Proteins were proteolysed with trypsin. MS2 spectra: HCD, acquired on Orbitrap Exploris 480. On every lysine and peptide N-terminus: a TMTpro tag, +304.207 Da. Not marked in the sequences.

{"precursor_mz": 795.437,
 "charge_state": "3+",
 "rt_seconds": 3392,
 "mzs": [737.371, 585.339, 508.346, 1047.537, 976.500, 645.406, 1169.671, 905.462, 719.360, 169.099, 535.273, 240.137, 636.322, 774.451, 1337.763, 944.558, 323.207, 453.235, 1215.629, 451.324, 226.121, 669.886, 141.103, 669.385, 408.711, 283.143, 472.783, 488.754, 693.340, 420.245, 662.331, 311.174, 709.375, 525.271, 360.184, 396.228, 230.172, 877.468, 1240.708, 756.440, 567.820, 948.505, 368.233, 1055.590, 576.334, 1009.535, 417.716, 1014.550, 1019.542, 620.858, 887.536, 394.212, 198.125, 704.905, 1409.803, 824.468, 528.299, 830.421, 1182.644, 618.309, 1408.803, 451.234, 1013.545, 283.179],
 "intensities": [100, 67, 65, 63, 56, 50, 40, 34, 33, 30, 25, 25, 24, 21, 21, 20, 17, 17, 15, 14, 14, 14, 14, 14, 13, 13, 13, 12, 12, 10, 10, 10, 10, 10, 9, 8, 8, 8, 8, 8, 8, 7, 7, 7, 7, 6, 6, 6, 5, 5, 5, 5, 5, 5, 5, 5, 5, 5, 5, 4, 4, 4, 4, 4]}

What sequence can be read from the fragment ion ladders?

Converting the precursor at m/z 795.437 (3+) to neutral mass gives 2383.289 Da.

y fragments, read from the C-terminus, starting with one water and one proton (19.018):
y1 451.324: +432.306 = K(+304.21)
y2 508.346: +57.022 = G
y3 645.406: +137.060 = H
y4 774.451: +129.045 = E
y5 887.536: +113.085 = L/I
y6 944.558: +57.022 = G
y8 1169.671: +225.113 = perhaps P + Q (order unknown)
y9 1240.708: +71.037 = A
y10 1337.763: +97.055 = P
y11 1408.803: +71.040 = A
From the end of the y ladder to the whole peptide (MH+): 975.49 = a gap that this step does not resolve

From a start of one proton (1.007), the b ions read from the N-terminal end:
b1 420.245: +419.238 = D with the terminal +304.21
b2 535.273: +115.028 = D
b3 636.322: +101.049 = T
b4 737.371: +101.049 = T
b6 905.462: +168.091 = perhaps A + P (order unknown)
b7 976.500: +71.038 = A
b8 1047.537: +71.037 = A
b10 1215.629: +168.092 = perhaps A + P (order unknown)

These steps get as far as DDTT{168.091}AAPA{225.113}GLEHGK, leaving the gaps open. Each L may be isoleucine.

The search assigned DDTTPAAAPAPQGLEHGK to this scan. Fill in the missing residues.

Gap 168.091 -> PA (168.090)
Gap 225.113 -> PQ (225.111)
Its calculated mass is 2383.263 Da, and the precursor gives 2383.289.

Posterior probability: 99%
Peak annotations: 141.103 -> int. PA-CO; 169.099 -> int. PA; 198.125 -> int. PQ-CO; 226.121 -> int. PQ; 240.137 -> int. PAA; 283.143 -> int. PQG; 311.174 -> int. PAAA; 323.207 -> y3 2+; 394.212 -> int. PAPQ; 396.228 -> int. PQGL; 420.245 -> b1; 451.234 -> int. PAPQG; 451.324 -> y1; 472.783 -> y6 2+; 508.346 -> y2; 525.271 -> int. PQGLE; 528.299 -> y7-NH3 2+; 535.273 -> b2; 576.334 -> y8-H2O 2+; 585.339 -> y8 2+; 618.309 -> b3-H2O; 620.858 -> y9 2+; 636.322 -> b3; 645.406 -> y3; 662.331 -> int. PQGLEH; 669.385 -> y10 2+; 669.886 -> y10 2+ 13C; 704.905 -> y11 2+; 709.375 -> a4; 719.360 -> b4-H2O; 737.371 -> b4; 756.440 -> y4-H2O; 774.451 -> y4; 824.468 -> y14 2+; 877.468 -> a6; 887.536 -> y5; 905.462 -> b6; 944.558 -> y6; 948.505 -> a7; 976.500 -> b7; 1019.542 -> a8; 1047.537 -> b8; 1055.590 -> y7-NH3; 1169.671 -> y8; 1215.629 -> b10; 1240.708 -> y9; 1337.763 -> y10; 1408.803 -> y11; 1409.803 -> y11 13C